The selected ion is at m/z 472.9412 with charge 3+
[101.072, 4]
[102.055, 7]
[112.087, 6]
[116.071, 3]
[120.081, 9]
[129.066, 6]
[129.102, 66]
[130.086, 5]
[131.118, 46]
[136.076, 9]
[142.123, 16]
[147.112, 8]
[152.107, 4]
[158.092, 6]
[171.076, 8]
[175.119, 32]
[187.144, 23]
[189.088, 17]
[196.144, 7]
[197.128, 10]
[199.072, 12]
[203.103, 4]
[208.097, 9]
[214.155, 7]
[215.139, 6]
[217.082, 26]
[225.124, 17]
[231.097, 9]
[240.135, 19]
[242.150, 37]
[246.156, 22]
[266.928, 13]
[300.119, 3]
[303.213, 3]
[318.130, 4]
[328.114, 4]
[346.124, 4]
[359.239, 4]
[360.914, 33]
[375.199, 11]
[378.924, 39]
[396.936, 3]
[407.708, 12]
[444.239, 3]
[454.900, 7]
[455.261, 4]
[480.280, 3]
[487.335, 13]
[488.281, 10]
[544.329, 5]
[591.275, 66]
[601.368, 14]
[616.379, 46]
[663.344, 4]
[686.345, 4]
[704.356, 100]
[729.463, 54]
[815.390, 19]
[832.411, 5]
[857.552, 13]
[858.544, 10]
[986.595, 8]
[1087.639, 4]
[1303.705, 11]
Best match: ITDTEKIEALRK - 0.99
Molecular formula: C61H109N17O21 | Calculated mass: 1415.7984 Da | Matched intensity: 31% | Bonds covered: 10 of 11 | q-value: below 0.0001 | Neutral mass: 1415.802 Da | Order taken from the database: A9-L10
Peak annotations: 147.112 -> y1+ | 303.213 -> y2+ | 487.335 -> y4+ | 616.379 -> y5+ | 729.463 -> y6+ | 857.552 -> y7+ | 986.595 -> y8+ | 1087.639 -> y9+ | 544.329 -> y9++ | 1303.705 -> y11+ | 215.139 -> b2+ | 129.102 -> y1-H2O+ | 130.086 -> y1-NH3+ | 197.128 -> b2-H2O+ | 187.144 -> a2+ | 300.119 -> TDT-H2O internal | 318.130 -> TDT internal | 328.114 -> DTE-H2O internal | 346.124 -> DTE internal | 102.055 -> immonium E | 112.087 -> immonium R-NH3
Probable second peptide in the scan: LQISEEAR (2+, m/z 473.25): 175.119 -> y1+ | 242.150 -> b2+ | 246.156 -> y2+ | 375.199 -> y3+ | 591.275 -> y5+ | 704.356 -> y6+ | 832.411 -> y7+

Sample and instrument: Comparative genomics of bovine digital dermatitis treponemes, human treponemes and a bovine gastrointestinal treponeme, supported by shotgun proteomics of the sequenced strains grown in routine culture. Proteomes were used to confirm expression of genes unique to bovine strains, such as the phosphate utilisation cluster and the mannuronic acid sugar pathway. Proteins were digested with trypsin. Acquired on Q Exactive.